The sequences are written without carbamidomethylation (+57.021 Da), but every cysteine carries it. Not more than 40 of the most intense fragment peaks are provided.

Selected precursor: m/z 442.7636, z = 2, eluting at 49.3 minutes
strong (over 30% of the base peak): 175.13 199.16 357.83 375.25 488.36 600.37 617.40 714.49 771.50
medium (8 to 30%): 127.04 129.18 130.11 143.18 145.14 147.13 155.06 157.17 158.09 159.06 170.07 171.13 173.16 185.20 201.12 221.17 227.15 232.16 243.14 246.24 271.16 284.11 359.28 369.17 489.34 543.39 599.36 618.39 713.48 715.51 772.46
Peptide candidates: {"LGPELSLR": 0.99}
Modified residues: none | Intensity explained: 63% | Bonds covered: 6 of 7 | Source protein: Transcriptional regulator, TetR family (MSMEI_0999, I7FAZ6) | Species: Mycolicibacterium smegmatis | Neutral mass: 883.513 Da | Order taken from the database: S6-L7
Identified fragments: 488.36 -> y4 | 617.40 -> y5 | 771.50 -> y7 | 357.83 -> y6 2+ | 175.13 -> y1 | 375.25 -> y3 | 714.49 -> y6 | 600.37 -> y5-NH3 | 618.39 -> y5 iso1 | 599.36 -> y5-H2O | 489.34 -> y4 iso1 | 158.09 -> y1-NH3 | 143.18 -> a2 | 157.17 -> y1-H2O | 171.13 -> b2 | 772.46 -> y7 iso1 | 715.51 -> y6 iso1

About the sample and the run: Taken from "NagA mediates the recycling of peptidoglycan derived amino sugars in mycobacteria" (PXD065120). Material from Mycolicibacterium smegmatis was analysed. Experimental condition: material: whole cells; medium: Middlebrook 7H9; time: mid-exponential phase (OD600 0.8); genotype: wild type. Protein cleavage by trypsin. The data come from Orbitrap Fusion. Fragments were measured at unit resolution, so match them within 0.5 m/z.